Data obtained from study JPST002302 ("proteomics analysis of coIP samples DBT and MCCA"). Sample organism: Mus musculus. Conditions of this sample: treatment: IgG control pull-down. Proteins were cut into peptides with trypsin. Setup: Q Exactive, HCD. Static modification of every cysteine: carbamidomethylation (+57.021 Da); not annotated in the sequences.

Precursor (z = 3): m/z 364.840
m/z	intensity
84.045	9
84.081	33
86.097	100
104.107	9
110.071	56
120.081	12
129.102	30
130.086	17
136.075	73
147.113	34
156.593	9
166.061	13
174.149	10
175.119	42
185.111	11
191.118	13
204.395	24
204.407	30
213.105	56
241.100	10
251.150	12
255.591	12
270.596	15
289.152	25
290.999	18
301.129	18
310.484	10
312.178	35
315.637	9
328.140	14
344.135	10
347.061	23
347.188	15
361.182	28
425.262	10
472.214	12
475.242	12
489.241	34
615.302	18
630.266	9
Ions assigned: 86.097 is imm(L/I), 136.075 is imm(Y), 110.071 is imm(H), 175.119 is y1, 312.178 is y2, 615.302 is y5-CH4SO, 301.129 is b2, 475.242 is y3, 310.484 is y7^3+, 156.593 is y2^2+
Shortlist:
* YHLGM[Oxidation]YHR: probable, 95%
Mods: oxidation on M5
Calculated monoisotopic mass: 1091.4971 Da
Intensity explained: 40%
From protein: 2-oxoglutarate dehydrogenase complex component E1 (Ogdh, Q60597)
Location: 349-356
Species: Mus musculus
Observed mass: 1091.498 Da